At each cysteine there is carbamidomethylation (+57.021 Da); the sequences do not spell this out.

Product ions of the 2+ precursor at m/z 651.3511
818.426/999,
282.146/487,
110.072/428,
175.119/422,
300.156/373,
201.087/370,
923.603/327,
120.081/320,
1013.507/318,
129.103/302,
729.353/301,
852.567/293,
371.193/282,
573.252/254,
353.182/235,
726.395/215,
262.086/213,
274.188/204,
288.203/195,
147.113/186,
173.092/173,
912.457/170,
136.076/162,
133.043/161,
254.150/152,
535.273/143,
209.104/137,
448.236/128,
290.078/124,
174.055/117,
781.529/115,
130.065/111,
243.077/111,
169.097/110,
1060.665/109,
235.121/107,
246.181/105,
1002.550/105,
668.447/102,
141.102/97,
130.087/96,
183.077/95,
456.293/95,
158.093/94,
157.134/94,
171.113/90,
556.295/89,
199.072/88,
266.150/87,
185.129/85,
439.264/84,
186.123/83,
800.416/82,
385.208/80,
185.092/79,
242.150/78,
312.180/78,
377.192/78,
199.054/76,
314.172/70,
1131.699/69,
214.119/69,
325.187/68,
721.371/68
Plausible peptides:
1. EAVAIPSVSSDVK (confident)
PTMs: none | Formula: C56H96N14O21 | Monoisotopic mass: 1300.6874 Da | Mass error: +0.2 ppm | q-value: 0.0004 | Precursor neutral mass: 1300.688 Da | Residues the ladder does not order: E1-A2, S7-V8, S10-D11
Peak assignments:
ion	m/z
y1	147.113
y2	246.181
y4	448.236
y5	535.273
y7	721.371
y8	818.426
y10	1002.550
b2	201.087
b3	300.156
b4	371.193
y1-H2O	129.103
y1-NH3	130.087
y8-H2O	800.416
b2-H2O	183.077
b3-H2O	282.146
b4-H2O	353.182
a2	173.092
internal AVA	242.150
internal PSVSSD	573.252

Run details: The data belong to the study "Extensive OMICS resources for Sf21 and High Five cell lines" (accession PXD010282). The study's record names Spodoptera frugiperda and Trichoplusia ni. Sample details: strain: Sf21; material: cells; extract: tryptic peptides, high pH reversed-phase prefractionated; method: MaxQuant Andromeda peak list, HCD FTMS. The proteins had been digested by trypsin. The software merged each recognised isotope cluster into one peak at charge 1.